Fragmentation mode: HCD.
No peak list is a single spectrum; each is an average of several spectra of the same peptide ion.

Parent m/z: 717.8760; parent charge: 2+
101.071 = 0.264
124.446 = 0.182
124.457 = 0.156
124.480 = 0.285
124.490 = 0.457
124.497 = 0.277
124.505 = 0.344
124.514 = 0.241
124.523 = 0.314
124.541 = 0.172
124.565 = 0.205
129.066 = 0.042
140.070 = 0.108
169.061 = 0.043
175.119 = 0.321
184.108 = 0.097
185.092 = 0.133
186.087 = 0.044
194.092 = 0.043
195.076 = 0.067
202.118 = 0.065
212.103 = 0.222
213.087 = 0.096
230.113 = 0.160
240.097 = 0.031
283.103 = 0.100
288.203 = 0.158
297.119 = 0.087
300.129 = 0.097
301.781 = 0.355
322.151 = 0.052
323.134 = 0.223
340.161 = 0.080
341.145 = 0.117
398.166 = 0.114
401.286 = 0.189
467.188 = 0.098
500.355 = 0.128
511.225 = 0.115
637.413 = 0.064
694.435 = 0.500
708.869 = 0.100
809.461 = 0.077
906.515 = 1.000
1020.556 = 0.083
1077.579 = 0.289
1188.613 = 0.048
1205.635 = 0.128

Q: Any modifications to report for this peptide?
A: None.

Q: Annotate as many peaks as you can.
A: y1 +R 175.12, y2 +L 288.20, y3 +I 401.29, y4 +V 500.36, y5 +H 637.41, y6 +G 694.44, y7 +D 809.46, y8 +P 906.52, y9 +N 1020.56, y10 +G 1077.58, y11 +Q 1205.64, b2 +QT 230.11, y11-17 1188.61, b2-18 212.10, b2-17 213.09, b3-18 340.16, b3-17 341.15, b4-17 398.17, b5-18 511.23, a1 101.07, a2 202.12, prec-18^2+ 708.87, int(QG) 186.09, int(QGN) 300.13

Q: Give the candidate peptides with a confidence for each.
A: QTQGNPDGHVILR [0.99]

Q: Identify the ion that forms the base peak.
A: At m/z 906.515: y8, corresponding to the last 8 residues (PDGHVILR), charge 1+.